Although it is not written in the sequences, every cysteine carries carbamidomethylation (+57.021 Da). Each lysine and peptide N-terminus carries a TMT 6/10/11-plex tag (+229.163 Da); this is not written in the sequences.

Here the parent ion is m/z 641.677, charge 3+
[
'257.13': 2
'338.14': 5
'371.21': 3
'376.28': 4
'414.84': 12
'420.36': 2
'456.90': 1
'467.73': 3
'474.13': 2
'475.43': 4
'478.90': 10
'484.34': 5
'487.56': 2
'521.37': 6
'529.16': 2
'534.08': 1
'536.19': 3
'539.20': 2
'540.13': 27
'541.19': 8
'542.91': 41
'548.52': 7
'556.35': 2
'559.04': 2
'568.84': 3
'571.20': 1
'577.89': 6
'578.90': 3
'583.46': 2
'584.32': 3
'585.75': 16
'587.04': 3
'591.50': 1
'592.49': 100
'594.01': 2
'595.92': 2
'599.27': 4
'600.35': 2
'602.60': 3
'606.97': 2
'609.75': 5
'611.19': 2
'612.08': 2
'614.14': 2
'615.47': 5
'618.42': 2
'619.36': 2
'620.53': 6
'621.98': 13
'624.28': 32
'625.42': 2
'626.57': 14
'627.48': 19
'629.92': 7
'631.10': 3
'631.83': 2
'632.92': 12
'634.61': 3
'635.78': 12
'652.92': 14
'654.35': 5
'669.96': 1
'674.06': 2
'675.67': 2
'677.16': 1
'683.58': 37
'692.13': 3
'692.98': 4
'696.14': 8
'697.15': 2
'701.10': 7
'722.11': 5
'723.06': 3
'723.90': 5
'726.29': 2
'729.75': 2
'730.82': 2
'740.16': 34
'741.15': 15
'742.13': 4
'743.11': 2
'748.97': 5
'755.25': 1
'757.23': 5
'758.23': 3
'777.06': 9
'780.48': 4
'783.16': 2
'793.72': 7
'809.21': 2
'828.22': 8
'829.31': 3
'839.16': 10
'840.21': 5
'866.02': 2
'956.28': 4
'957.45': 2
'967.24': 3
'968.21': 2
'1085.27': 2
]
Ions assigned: 540.13 [y4], 541.19 [y4 iso1], 542.91 [b7++], 592.49 [b8++], 626.57 [b9-H2O++], 652.92 [y5], 722.11 [y6-H2O], 723.06 [y6-H2O iso1], 740.16 [y6], 741.15 [y6 iso1], 757.23 [b4], 758.23 [b4 iso1], 828.22 [b5], 829.31 [b5 iso1], 839.16 [y7], 840.21 [y7 iso1], 956.28 [b6], 957.45 [b6 iso1], 967.24 [y8], 968.21 [y8 iso1]
Peptide candidates:
* IWDLAQQVSLN[Deamidated]SYR (80%)

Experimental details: Sample: Mus musculus. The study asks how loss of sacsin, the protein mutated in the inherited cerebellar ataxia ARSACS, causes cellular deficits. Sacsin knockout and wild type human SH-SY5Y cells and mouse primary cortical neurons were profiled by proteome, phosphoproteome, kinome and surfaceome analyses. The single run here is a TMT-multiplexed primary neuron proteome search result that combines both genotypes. Proteins were subjected to digestion with trypsin. The data were collected using CID fragmentation. Expect fragment mass errors of up to 0.5 m/z.